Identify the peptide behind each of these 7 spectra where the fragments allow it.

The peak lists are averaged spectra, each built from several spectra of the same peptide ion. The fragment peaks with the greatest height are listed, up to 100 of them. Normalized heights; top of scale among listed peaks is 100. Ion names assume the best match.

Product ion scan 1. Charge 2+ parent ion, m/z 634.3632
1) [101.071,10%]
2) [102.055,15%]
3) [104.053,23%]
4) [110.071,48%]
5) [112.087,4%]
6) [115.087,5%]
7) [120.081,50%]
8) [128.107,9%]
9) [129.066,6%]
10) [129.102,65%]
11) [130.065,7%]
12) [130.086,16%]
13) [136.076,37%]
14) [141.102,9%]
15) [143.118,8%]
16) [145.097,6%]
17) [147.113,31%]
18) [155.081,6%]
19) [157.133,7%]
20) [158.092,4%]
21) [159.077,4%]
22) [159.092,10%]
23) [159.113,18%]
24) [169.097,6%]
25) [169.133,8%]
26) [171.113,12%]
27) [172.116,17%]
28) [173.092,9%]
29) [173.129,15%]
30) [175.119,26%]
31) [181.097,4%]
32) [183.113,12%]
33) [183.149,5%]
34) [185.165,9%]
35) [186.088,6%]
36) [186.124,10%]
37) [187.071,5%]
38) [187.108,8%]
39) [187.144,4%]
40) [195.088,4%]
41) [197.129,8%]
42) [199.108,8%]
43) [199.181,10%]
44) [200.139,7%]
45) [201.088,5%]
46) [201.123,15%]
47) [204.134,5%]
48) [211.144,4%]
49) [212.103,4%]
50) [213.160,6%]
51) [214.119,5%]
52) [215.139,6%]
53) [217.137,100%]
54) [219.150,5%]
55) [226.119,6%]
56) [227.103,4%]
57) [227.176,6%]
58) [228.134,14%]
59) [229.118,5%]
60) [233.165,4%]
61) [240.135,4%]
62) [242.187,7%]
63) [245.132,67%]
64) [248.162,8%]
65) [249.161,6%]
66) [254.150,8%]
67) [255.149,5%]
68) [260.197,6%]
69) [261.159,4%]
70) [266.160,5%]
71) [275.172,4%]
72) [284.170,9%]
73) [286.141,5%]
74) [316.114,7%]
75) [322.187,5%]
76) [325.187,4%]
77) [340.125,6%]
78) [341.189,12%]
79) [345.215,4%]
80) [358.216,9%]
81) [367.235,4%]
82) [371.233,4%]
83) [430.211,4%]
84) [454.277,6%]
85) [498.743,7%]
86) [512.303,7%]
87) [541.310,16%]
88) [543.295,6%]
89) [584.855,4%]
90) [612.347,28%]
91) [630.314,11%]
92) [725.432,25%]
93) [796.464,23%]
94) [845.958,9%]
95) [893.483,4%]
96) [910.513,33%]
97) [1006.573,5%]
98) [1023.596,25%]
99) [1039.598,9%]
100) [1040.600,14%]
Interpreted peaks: 147.113 is y1, 284.170 is y2, 341.189 is y3, 454.277 is y4, 541.310 is y5, 612.347 is y6, 725.432 is y7, 796.464 is y8, 910.513 is y9, 1023.596 is y10, 512.303 is y10^2, 245.132 is b2, 358.216 is b3, 543.295 is b5, 129.102 is y1-18, 130.086 is y1-17, 266.160 is y2-18, 893.483 is y9-17, 1006.573 is y10-17, 217.137 is a2, 143.118 is internal LG-28, 158.092 is internal NA-28, 159.077 is internal AS, 171.113 is internal LG, 173.129 is internal SL-28, 183.113 is internal SL-18, 186.088 is internal NA, 195.088 is internal GH, 199.181 is internal LL-28, 200.139 is internal LN-28, 201.123 is internal SL, 227.176 is internal LL, 228.134 is internal LN, 104.053 is immonium M, 110.071 is immonium H
Hits:
#1 MLLNALASLGHK - 0.99
Mods: none
Formula: C56H98N16O15S
Calculated monoisotopic mass: 1266.7118 Da
Matched intensity: 56%
Backbone bonds with an ion: 10 of 11
Protein: Intermembrane phospholipid transport system permease protein MlaE (mlaE, P64606)

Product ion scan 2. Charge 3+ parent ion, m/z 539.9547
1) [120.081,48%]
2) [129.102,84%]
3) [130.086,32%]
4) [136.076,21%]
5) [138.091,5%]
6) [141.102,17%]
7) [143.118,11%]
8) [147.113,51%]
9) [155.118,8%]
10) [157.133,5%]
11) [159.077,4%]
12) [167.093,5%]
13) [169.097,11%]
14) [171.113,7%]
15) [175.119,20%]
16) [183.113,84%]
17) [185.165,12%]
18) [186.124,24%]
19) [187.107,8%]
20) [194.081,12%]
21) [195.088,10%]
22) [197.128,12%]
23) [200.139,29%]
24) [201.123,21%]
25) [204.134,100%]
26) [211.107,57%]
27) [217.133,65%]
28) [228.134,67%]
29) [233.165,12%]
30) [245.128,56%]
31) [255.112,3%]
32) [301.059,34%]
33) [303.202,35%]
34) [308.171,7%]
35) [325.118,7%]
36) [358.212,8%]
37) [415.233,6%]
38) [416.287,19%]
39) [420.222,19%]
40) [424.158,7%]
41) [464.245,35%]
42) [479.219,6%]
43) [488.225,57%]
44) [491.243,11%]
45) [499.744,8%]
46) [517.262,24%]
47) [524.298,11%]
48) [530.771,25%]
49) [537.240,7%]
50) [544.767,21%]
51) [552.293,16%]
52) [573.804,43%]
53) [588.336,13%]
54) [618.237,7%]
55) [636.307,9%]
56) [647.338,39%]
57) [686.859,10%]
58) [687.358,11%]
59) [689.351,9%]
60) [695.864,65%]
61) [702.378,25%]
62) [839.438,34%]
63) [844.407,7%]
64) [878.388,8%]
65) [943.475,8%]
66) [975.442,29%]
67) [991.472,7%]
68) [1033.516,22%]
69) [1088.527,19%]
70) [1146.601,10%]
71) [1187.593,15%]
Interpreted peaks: 147.113 is y1, 204.134 is y2, 303.202 is y3, 416.287 is y4, 588.336 is y6, 702.378 is y7, 839.438 is y8, 420.222 is y8^2, 1033.516 is y10, 517.262 is y10^2, 1146.601 is y11, 573.804 is y11^2, 647.338 is y12^2, 695.864 is y13^2, 464.245 is y13^3, 228.134 is b2, 129.102 is y1-18, 130.086 is y1-17, 186.124 is y2-18, 187.107 is y2-17, 686.859 is y13-18^2, 687.358 is y13-17^2, 211.107 is b2-17, 200.139 is a2, 143.118 is internal IG-28, 167.093 is internal GH-28, 171.113 is internal IG, 195.088 is internal GH, 217.133 is internal PF-28, 245.128 is internal PF, 308.171 is internal IGH, 358.212 is internal PFI, 415.233 is internal PFIG, 424.158 is internal HNGD, 552.293 is internal PFIGH, 689.351 is internal PFIGHH, 120.081 is immonium F
Hits:
#1 LNPFIGHHNGDIVGK - 0.99
Mods: none
Formula: C73H112N22O20
Calculated monoisotopic mass: 1616.8423 Da
Matched intensity: 67%
Backbone bonds with an ion: 11 of 14
Protein: Aspartate ammonia-lyase (aspA, P0AC38)

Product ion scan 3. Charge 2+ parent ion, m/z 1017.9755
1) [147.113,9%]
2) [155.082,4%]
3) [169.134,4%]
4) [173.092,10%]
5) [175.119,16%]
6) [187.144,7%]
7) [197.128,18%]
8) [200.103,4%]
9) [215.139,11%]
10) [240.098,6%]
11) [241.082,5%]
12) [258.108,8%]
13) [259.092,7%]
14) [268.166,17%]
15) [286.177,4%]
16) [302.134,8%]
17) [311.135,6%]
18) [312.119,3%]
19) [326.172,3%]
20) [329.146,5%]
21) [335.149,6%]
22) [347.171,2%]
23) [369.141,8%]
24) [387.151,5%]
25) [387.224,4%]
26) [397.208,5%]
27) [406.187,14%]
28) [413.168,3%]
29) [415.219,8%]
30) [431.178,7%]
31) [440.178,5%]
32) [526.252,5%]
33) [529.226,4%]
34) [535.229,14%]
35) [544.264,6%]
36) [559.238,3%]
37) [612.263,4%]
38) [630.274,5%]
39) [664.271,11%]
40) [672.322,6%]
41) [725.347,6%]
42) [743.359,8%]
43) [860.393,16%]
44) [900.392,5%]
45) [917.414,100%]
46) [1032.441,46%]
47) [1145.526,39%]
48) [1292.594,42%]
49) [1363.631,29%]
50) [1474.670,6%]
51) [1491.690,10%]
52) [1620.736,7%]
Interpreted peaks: 175.119 is y1, 335.149 is y2, 406.187 is y3, 535.229 is y4, 664.271 is y5, 860.393 is y7, 917.414 is y8, 1032.441 is y9, 1145.526 is y10, 1292.594 is y11, 1363.631 is y12, 1491.690 is y13, 1620.736 is y14, 215.139 is b2, 286.177 is b3, 415.219 is b4, 544.264 is b5, 672.322 is b6, 743.359 is b7, 900.392 is y8-17, 1474.670 is y13-17, 197.128 is b2-18, 268.166 is b3-18, 397.208 is b4-18, 526.252 is b5-18, 725.347 is b7-18, 187.144 is a2, 387.224 is a4, 155.082 is internal GP, 173.092 is internal TA, 200.103 is internal QA, 240.098 is internal EQ-18, 241.082 is internal EE-18, 258.108 is internal EQ, 259.092 is internal EE, 302.134 is internal TAE, 311.135 is internal EQA-18, 326.172 is internal PVE, 329.146 is internal EQA, 347.171 is internal QAF, 369.141 is internal EEQ-18, 387.151 is internal EEQ, 431.178 is internal TAEE
Hits:
#1 LTAEEQAFLDGPVEEAC(+57.02)R - 0.99
Mods: carbamidomethylation on C17
Formula: C86H135N23O32S
Calculated monoisotopic mass: 2033.9364 Da
Matched intensity: 93%
Backbone bonds with an ion: 15 of 17
Protein: Acyl-coenzyme A dehydrogenase (fadE, Q47146)

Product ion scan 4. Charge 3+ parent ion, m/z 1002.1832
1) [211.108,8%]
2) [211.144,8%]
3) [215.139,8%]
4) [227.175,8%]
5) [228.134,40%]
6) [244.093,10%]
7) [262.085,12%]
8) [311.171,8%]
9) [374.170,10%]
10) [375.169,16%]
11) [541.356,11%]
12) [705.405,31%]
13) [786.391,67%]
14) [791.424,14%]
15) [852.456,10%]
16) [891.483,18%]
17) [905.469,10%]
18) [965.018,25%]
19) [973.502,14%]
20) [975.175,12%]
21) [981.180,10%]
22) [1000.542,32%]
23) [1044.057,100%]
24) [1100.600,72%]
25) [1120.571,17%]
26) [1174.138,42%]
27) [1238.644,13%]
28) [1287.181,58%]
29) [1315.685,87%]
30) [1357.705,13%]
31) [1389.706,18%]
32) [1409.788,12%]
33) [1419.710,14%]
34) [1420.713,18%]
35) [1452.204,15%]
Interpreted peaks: 541.356 is y4, 1409.788 is y12, 705.405 is y12^2, 791.424 is y14^2, 891.483 is y16^2, 965.018 is y17^2, 1000.542 is y18^2, 1044.057 is y19^2, 1100.600 is y20^2, 1174.138 is y21^2, 1238.644 is y22^2, 1287.181 is y23^2, 1315.685 is y24^2, 228.134 is b2, 375.169 is b3, 852.456 is y8-17, 211.108 is b2-17, 311.171 is b3-64, 211.144 is internal PL, 227.175 is internal LL, 244.093 is internal DQ, 262.085 is internal NM(+15.99), 374.170 is internal PEF
Hits:
#1 LNM(+15.99)GPEFLSAFTVGDQLLWGAAEPLRR - 0.99
Mods: oxidation on M3
Formula: C136H210N36O39S
Calculated monoisotopic mass: 3003.5277 Da
Matched intensity: 75%
Backbone bonds with an ion: 13 of 26
Protein: Aspartate-semialdehyde dehydrogenase (asd, P0A9Q9)

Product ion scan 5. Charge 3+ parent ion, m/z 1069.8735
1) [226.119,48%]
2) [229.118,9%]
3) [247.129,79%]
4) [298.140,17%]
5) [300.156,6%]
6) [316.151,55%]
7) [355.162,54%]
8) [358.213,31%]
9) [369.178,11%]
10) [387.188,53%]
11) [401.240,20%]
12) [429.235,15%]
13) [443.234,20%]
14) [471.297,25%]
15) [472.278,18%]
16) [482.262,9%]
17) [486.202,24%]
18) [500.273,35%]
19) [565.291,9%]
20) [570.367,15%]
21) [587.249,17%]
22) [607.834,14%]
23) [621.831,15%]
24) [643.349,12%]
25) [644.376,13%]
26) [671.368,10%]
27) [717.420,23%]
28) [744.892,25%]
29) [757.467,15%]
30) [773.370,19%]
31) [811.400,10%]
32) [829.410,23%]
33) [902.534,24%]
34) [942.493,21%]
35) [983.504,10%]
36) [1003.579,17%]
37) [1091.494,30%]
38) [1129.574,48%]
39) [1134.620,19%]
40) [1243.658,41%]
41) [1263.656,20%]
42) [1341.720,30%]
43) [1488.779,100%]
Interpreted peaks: 247.129 is y2, 717.420 is y6, 902.534 is y8, 1003.579 is y9, 1134.620 is y10, 1263.656 is y11, 1488.779 is y13, 744.892 is y13^2, 316.151 is b3, 429.235 is b4, 500.273 is b5, 829.410 is b8, 942.493 is b9, 229.118 is y2-18, 298.140 is b3-18, 482.262 is b5-18, 811.400 is b8-18, 401.240 is a4, 472.278 is a5, 226.119 is internal PQ, 300.156 is internal DIA, 355.162 is internal PQE, 358.213 is internal PLF, 387.188 is internal SDIA, 443.234 is internal PTML, 471.297 is internal PLFI, 486.202 is internal PQEM, 570.367 is internal PLFIV, 587.249 is internal PQEMT, 643.349 is internal PTMLSL
Hits:
#1 LSDIAPTMLSLM(+15.99)GMEIPQEMTGKPLFIVE - 0.45
#2 LSDIAPTMLSLMGM(+15.99)EIPQEMTGKPLFIVE - 0.45
Localization is not certain.
Protein: 2,3-bisphosphoglycerate-independent phosphoglycerate mutase (gpmI, P37689)

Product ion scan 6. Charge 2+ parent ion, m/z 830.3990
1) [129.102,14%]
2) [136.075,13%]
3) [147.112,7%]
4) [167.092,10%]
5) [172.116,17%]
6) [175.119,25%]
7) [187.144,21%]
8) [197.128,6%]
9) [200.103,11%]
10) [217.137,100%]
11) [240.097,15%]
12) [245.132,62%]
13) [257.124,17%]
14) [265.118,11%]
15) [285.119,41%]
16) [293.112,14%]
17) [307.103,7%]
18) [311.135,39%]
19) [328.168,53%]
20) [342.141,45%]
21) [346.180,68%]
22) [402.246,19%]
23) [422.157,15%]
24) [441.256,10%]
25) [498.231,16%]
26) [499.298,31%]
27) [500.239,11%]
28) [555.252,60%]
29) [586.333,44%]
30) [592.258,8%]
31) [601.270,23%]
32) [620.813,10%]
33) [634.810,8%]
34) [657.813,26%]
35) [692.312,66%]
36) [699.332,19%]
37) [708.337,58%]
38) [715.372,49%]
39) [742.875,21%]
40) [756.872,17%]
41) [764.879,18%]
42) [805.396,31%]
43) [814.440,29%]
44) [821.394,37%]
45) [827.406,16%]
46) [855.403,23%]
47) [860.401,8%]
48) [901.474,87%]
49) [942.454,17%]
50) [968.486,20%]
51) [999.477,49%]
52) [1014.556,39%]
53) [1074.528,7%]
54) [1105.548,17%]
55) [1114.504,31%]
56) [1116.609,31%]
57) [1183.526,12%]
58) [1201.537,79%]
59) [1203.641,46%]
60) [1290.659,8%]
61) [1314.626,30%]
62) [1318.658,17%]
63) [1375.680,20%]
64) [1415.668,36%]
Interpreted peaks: 285.119 is y2, 342.141 is y3, 498.231 is y5, 555.252 is y6, 692.312 is y7, 805.396 is y8, 942.454 is y9, 999.477 is y10, 500.239 is y10^2, 1114.504 is y11, 1201.537 is y12, 601.270 is y12^2, 1314.626 is y13, 657.813 is y13^2, 1415.668 is y14, 708.337 is y14^2, 764.879 is y15^2, 245.132 is b2, 346.180 is b3, 855.403 is b8, 968.486 is b9, 1105.548 is b10, 1318.658 is b13, 1375.680 is b14, 756.872 is b15^2, 1183.526 is y12-18, 699.332 is y14-18^2, 328.168 is b3-18, 441.256 is b4-18, 217.137 is a2, 827.406 is a8, 1290.659 is a13, 821.394 is precursor-18^2
Hits:
#1 MLTLSDGHLHGGVGHE - 0.99
Mods: none
Formula: C70H110N22O23S
Calculated monoisotopic mass: 1658.7835 Da
Matched intensity: 63%
Backbone bonds with an ion: 14 of 15
Protein: Cell division ATP-binding protein FtsE (ftsE, P0A9R7)

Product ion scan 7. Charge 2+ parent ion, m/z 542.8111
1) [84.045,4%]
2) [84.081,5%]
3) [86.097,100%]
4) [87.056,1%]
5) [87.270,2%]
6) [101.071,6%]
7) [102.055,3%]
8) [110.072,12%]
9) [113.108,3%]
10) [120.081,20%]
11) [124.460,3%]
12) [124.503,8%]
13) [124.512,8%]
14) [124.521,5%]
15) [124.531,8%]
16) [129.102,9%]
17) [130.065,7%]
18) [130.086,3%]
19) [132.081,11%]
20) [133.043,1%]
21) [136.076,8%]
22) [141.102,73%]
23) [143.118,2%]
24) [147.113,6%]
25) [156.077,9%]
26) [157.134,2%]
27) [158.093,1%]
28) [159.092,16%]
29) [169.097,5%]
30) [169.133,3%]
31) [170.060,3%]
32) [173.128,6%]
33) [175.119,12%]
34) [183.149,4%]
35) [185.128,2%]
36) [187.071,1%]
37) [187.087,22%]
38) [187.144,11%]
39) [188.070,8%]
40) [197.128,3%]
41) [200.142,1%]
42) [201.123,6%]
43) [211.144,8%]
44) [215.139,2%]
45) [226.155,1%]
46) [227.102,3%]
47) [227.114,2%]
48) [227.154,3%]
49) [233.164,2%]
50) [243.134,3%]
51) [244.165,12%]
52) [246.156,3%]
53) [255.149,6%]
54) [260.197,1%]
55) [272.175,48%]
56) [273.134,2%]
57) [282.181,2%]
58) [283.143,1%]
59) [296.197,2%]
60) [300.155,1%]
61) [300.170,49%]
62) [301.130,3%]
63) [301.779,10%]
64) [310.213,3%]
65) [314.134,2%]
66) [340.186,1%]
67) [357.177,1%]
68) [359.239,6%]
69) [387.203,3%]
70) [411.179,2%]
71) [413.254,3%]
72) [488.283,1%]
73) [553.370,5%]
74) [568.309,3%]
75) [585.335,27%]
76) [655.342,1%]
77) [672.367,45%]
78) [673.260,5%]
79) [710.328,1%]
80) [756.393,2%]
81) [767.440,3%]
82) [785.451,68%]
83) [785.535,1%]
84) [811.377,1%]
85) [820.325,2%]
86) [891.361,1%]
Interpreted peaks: 175.119 is y1, 246.156 is y2, 359.239 is y3, 488.283 is y4, 585.335 is y5, 672.367 is y6, 785.451 is y7, 300.170 is b2, 413.254 is b3, 158.093 is y1-17, 568.309 is y5-17, 655.342 is y6-17, 767.440 is y7-18, 272.175 is a2, 157.134 is internal IA-28, 173.128 is internal LS-28, 185.128 is internal IA, 201.123 is internal LS, 215.139 is internal EI-28, 227.102 is internal PE, 243.134 is internal EI, 314.134 is internal SPE, 340.186 is internal PEI, 387.203 is internal WLS, 84.045 is immonium E-18, 86.097 is immonium L/I, 102.055 is immonium E, 159.092 is immonium W
Hits:
#1 LWLSPEIAR - 0.99
Mods: none
Formula: C51H81N13O13
Calculated monoisotopic mass: 1083.6077 Da
Matched intensity: 54%
Backbone bonds with an ion: 7 of 8
Protein: High-affinity zinc uptake system protein ZnuA (znuA, P39172)

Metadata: The origin of the sample is Escherichia coli. The peptide ions were fragmented by HCD.